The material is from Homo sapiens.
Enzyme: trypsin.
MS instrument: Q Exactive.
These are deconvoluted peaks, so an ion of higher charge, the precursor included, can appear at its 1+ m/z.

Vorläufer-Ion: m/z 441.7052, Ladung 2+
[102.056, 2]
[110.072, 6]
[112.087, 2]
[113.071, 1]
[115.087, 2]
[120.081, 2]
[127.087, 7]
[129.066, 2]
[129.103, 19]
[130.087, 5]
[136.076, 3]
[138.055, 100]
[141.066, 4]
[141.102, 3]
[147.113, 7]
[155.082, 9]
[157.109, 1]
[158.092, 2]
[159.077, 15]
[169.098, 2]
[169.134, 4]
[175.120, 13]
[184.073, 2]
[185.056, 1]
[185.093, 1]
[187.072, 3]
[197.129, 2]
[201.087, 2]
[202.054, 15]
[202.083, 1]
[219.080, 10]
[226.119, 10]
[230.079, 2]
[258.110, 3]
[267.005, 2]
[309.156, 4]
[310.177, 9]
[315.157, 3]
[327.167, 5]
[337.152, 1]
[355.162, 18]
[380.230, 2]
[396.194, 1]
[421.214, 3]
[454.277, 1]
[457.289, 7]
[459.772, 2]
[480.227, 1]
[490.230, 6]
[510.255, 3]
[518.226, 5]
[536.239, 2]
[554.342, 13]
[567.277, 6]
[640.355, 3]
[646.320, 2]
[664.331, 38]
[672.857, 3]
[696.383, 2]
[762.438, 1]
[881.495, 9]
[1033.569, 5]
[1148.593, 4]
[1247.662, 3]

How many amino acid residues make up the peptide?
Residue count: 8.

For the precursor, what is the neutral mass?
Using (m/z − 1.00728) × 2, the mass is 881.396 Da.

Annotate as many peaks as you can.
Imm-E at 102.056, y(1)-H2O+ at 129.103, y(1)-NH3+ at 130.087, Imm-Y at 136.076, y(1)+ at 147.113, b(2)-CH4SO+ at 155.082, b(2)+ at 219.080, PGA internal at 226.119, GAE internal at 258.110, b(4)-CH4SO+ at 309.156, y(2)+ at 310.177, PGAE internal at 355.162, y(3)-H2O+ at 421.214, y(4)+ at 510.255, PGAEY internal at 518.226, y(5)+ at 567.277, y(6)-H2O+ at 646.320, y(6)+ at 664.331

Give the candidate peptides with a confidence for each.
  AM(+15.99)PGAEYK - 0.99

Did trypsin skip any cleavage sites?
The peptide contains none.

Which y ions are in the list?
y1, y2, y4, y5 and y6.

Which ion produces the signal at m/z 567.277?
Assignment for m/z 567.277: y(5)+, i.e. the last 5 residues (GAEYK), charge 1+.

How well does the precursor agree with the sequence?
+0.6 ppm, based on a calculated m/z of 441.7049.